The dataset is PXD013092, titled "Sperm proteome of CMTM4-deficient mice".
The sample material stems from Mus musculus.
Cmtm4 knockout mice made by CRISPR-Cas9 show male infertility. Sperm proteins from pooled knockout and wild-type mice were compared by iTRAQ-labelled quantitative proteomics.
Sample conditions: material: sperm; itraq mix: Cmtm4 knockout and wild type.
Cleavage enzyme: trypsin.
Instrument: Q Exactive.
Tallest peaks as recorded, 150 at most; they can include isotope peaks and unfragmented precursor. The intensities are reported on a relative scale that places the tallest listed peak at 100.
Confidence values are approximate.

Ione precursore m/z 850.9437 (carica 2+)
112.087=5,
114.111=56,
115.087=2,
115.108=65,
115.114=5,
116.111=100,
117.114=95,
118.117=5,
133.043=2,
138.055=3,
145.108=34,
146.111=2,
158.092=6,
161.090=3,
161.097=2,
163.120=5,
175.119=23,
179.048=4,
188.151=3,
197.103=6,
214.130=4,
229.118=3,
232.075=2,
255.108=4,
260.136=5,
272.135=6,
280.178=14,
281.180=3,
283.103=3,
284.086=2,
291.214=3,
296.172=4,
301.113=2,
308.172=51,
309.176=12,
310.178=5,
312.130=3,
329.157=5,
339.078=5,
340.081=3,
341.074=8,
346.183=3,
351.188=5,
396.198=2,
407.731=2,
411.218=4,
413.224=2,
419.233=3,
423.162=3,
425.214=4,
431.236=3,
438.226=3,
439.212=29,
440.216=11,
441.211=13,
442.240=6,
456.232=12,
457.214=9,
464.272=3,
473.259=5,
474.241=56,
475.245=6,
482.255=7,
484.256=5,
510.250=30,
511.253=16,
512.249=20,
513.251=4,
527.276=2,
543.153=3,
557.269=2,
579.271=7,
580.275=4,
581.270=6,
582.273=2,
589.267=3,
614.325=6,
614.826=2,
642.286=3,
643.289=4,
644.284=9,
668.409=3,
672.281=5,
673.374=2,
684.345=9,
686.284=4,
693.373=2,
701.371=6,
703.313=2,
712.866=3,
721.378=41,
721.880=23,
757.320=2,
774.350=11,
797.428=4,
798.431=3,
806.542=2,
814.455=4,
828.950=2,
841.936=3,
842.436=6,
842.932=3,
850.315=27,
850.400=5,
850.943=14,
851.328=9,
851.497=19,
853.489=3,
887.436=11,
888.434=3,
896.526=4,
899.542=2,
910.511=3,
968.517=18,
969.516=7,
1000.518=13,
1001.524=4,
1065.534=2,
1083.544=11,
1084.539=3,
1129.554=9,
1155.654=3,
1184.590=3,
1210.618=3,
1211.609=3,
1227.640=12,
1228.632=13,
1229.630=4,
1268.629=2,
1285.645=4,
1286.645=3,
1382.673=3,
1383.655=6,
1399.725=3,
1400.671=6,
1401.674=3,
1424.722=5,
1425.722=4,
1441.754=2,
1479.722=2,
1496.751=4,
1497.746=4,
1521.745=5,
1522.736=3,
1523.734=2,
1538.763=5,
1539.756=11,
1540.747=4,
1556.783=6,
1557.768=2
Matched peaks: 175.12 y(1), 346.18 y(3), 474.24 y(4), 589.27 y(5), 703.31 y(6), 774.35 y(7), 887.44 y(8), 1000.52 y(9), 1129.55 y(10), 1228.63 y(11), 1441.75 y(13), 721.38 y(13)^2+, 260.14 b(1), 473.26 b(3), 701.37 b(5), 814.46 b(6), 464.27 b(7)^2+, 1227.64 b(10), 614.33 b(10)^2+, 158.09 y(1)-NH3, 272.14 y(2)-NH3, 329.16 y(3)-NH3, 457.21 y(4)-NH3, 686.28 y(6)-NH3, 757.32 y(7)-NH3, 1424.72 y(13)-NH3, 712.87 y(13)-NH3^2+, 456.23 b(3)-NH3, 684.35 b(5)-NH3, 797.43 b(6)-NH3, 910.51 b(7)-NH3, 1210.62 b(10)-NH3, 673.37 a(5), 841.94 parent-H2O^2+, 842.44 parent-NH3^2+, 850.94 parent^2+, 301.11 int AND, 442.24 int GRVE, 112.09 imm(R-NH3), 145.11 whole tag, 114.11 tag reporter, 115.11 tag reporter, 115.11 tag reporter, 116.11 tag reporter, 117.11 tag reporter, 118.12 tag reporter iso1, 146.11 whole tag iso1, 475.25 y(4) iso1, 614.83 b(10)^2+ iso1, 721.88 y(13)^2+ iso1, 798.43 b(6)-NH3 iso1, 842.93 parent-NH3^2+ iso1, 888.43 y(8) iso1, 1001.52 y(9) iso1, 1229.63 y(11) iso1, 1425.72 y(13)-NH3 iso1
Top candidate: [+144.1021]-N[+0.9840]GRVEIIANDQGNR
Match confidence: 99%
Other contenders: none
Modifications: an iTRAQ 4-plex tag on the N-terminus and deamidation on N1
Formula: C66[13C]3H117N24[15N]O25
Precursor error: +0.3 ppm
Share of listed intensity explained: 56%
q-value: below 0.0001
Taxon: Mus musculus
Precursor neutral mass: 1699.873 Da
Order not fixed by the main ion series: G2-R3, G12-N13